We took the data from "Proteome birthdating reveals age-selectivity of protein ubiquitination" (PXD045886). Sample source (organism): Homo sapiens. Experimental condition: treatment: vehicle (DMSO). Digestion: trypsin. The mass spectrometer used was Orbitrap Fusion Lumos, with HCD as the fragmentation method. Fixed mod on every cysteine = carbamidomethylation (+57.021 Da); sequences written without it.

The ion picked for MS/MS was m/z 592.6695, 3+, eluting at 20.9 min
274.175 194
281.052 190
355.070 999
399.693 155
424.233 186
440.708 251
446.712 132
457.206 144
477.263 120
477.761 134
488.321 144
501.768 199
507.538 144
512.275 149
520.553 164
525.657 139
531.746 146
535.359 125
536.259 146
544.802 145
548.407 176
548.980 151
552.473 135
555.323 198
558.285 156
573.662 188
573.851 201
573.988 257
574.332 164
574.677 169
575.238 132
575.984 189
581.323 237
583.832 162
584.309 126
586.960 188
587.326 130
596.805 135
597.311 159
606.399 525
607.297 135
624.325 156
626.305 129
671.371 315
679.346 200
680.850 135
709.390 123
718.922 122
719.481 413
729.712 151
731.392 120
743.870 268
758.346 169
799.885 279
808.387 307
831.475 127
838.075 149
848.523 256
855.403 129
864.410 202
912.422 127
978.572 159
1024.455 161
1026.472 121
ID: K(gg)VESLQEEIAFLKK - high, 90%
Modifications: a diglycine remnant of ubiquitin on K1 | Molecular formula: C80H134N20O25 | Error: +2.1 ppm | Share of listed intensity explained: 16% | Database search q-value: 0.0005 | From protein: Vimentin (VIM, P08670) | Residues: 223-236 | Neutral mass: 1774.987 Da | Order not fixed by the main ion series: K1-S4, Q6-E7, F11-K14
Fragment matches: y4 at 535.359 | y9-NH3++ at 544.802 | b4 at 558.285 | y5 at 606.399 | b5 at 671.371 | y6 at 719.481 | y7 at 848.523